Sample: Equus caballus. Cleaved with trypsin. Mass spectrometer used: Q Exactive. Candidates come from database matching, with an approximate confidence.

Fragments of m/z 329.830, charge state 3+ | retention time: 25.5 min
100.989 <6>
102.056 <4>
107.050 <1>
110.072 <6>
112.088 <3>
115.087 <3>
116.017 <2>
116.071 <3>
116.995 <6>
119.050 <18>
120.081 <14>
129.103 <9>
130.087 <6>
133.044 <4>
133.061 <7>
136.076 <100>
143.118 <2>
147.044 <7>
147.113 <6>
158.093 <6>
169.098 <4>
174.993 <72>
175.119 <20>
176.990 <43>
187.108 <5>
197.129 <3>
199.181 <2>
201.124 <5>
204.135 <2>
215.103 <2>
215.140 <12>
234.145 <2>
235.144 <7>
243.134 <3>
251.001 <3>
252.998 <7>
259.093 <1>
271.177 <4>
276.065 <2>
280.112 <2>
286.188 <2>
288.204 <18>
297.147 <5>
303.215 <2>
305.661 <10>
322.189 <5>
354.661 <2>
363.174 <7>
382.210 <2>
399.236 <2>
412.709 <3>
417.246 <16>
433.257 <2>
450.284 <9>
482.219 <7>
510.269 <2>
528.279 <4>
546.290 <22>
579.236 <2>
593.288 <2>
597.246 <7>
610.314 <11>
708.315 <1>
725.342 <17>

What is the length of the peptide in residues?
It has 7 residues.

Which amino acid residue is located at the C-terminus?
Lysine (K).

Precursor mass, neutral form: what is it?
986.468 Da, calculated as (m/z − 1.00728) × 3.

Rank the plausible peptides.
  YVDC[+57.0215]FRK (99%)

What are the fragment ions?
112.088	immonium R-NH3
120.081	immonium F
129.103	y1-H2O+
130.087	y1-NH3+
133.044	immonium C(cam)
136.076	immonium Y
147.113	y1+
235.144	a2+
286.188	y2-NH3+
297.147	y4-NH3++
303.215	y2+
305.661	y4++
354.661	y5-NH3++
363.174	y5++
412.709	y6++
433.257	y3-NH3+
450.284	y3+
579.236	DC[+57.0215]FR internal
593.288	y4-NH3+
610.314	y4+
708.315	y5-NH3+
725.342	y5+